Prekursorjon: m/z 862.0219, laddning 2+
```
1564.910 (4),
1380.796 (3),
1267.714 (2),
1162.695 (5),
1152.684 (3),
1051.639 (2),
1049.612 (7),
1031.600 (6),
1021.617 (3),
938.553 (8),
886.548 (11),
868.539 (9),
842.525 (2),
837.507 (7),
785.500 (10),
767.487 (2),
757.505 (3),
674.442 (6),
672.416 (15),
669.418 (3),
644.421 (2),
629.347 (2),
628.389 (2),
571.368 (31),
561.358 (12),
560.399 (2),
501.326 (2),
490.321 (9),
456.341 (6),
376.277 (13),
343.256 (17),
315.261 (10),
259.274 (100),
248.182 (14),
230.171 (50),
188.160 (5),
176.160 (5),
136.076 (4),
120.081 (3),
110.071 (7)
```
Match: (+229.16)-LLDTITYIANK(+229.16)
Assignment confidence: near certain, 99%
Other contenders: none close
Mods: a TMT 6/10/11-plex tag on the N-terminus and a TMT 6/10/11-plex tag on K11 | Molecular formula: C74[13C]8H137N15[15N]2O22 | Mass error: -2.4 ppm | Matched intensity: 63% | Bond coverage: 10 of 10 | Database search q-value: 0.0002 | Source protein: Uncharacterized ABC transporter ATP-binding protein YlmA (ylmA, O31723) | Position in protein: 180-190 | Stretches of unproven order: none
Annotation:
```
1564.910 (4) = ?,
1380.796 (3) = y10+,
1267.714 (2) = y9+,
1162.695 (5) = b8+,
1152.684 (3) = y8+,
1051.639 (2) = y7+,
1049.612 (7) = b7+,
1031.600 (6) = b7-H2O+,
1021.617 (3) = a7+,
938.553 (8) = y6+,
886.548 (11) = b6+,
868.539 (9) = b6-H2O+,
842.525 (2) = ?,
837.507 (7) = y5+,
785.500 (10) = b5+,
767.487 (2) = b5-H2O+,
757.505 (3) = a5+,
674.442 (6) = y4+,
672.416 (15) = b4+,
669.418 (3) = ?,
644.421 (2) = a4+,
629.347 (2) = ?,
628.389 (2) = ?,
571.368 (31) = b3+,
561.358 (12) = y3+,
560.399 (2) = ?,
501.326 (2) = ?,
490.321 (9) = y2+,
456.341 (6) = b2+,
376.277 (13) = y1+,
343.256 (17) = b1+,
315.261 (10) = a1+,
259.274 (100) = ?,
248.182 (14) = ?,
230.171 (50) = cleaved tag,
188.160 (5) = ?,
176.160 (5) = ?,
136.076 (4) = imm Y,
120.081 (3) = ?,
110.071 (7) = ?
```

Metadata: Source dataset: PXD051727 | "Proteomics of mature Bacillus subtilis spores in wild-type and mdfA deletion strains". The sample material stems from Bacillus subtilis PY79. Experimental condition: strain: PY79; material: mature spores; extract: high pH reversed-phase peptide fraction; fraction: 7. The proteins were cleaved with trypsin. Spectra were acquired on Orbitrap Fusion.